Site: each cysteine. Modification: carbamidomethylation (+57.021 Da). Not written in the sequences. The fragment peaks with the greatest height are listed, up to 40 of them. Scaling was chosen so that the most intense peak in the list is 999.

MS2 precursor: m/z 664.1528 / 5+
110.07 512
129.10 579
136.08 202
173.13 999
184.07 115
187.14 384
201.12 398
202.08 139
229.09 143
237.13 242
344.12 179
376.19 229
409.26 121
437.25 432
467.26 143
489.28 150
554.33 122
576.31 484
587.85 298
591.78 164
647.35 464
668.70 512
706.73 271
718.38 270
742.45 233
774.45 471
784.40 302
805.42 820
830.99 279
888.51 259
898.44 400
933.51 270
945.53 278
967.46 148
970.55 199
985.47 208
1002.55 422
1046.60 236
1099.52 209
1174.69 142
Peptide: SIVHPSYNSNTLNNDIM[Oxidation]LIKLKSAASLNSR
ID confidence: near certain
PTMs: oxidation on M17; Calculated mass: 3315.7245 Da; Bond coverage: 20 of 29; Measured neutral mass: 3315.728 Da; Order taken from the database: S1-I2, V3-H4, P5-Y7, T11-L12, M17-I19, N28-R30
Interpreted peaks:
376.19 y3
489.28 y4
576.31 y5
647.35 y6
718.38 y7
805.42 y8
933.51 y9
467.26 y9^2+
1046.60 y10
1174.69 y11
587.85 y11^2+
774.45 y14^2+
830.99 y15^2+
554.33 y15^3+
888.51 y16^2+
945.53 y17^2+
1002.55 y18^2+
668.70 y18^3+
201.12 b2
437.25 b4
784.40 b7
898.44 b8
985.47 b9
1099.52 b10
742.45 y14-64^2+
970.55 y18-64^2+
967.46 b9-18
591.78 b11-18^2+
173.13 a2
409.26 a4
184.07 internal NS-18
202.08 internal NS
229.09 internal NN
237.13 internal VH
344.12 internal NND
110.07 imm H
136.08 imm Y

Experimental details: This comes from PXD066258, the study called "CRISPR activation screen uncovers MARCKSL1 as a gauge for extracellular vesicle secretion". The sample material stems from Homo sapiens. The proteins had been digested by trypsin. Peptides were fragmented with HCD.